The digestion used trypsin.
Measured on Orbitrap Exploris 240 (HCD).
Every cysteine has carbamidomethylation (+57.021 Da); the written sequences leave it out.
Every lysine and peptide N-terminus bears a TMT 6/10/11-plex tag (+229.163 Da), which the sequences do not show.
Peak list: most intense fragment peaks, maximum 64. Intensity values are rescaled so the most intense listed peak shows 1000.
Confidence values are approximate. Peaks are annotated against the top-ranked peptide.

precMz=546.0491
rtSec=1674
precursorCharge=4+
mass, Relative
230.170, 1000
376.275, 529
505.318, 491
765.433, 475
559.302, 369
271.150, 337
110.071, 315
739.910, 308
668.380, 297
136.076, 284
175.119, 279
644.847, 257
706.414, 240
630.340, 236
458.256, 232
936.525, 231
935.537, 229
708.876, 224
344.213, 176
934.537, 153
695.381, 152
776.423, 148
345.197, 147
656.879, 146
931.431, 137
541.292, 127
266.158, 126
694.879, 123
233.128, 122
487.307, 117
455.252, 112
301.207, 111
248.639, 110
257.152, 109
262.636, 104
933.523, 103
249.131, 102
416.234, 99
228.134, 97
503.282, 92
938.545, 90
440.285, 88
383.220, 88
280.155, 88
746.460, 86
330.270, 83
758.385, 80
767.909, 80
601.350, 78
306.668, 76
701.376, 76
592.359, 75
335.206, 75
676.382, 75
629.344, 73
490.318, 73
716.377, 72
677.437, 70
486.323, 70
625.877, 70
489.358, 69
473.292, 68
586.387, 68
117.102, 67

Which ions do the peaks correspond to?
tag ion 230.170; y(1) 376.275; y(2) 505.318; y(4) 765.433; b(3) 559.302; y(3) 668.380; imm(Y) 136.076; b(8)++ 644.847; b(4) 630.340; b(2) 458.256; b(9)++ 708.876; b(1) 344.213; y(9)++ 776.423; b(7) 931.431; b(3)-H2O 541.292; y(2)-H2O 487.307; y(4)++ 383.220; y(9)-NH3++ 767.909; int. DKQ 601.350; b(5) 701.376; int. DDKQ 716.377; int. KQ 486.323; y(6)++ 625.877; int. DK 473.292

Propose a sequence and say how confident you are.
NNTAADDKQPYEK
Reliability: 99%

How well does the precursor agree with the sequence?
theoretical_mz=546.0493; error=-0.4 ppm.

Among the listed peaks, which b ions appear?
b1, b2, b3, b4, b5, b7, b8 and b9.

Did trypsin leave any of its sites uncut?
Total missed: 1 (after K8).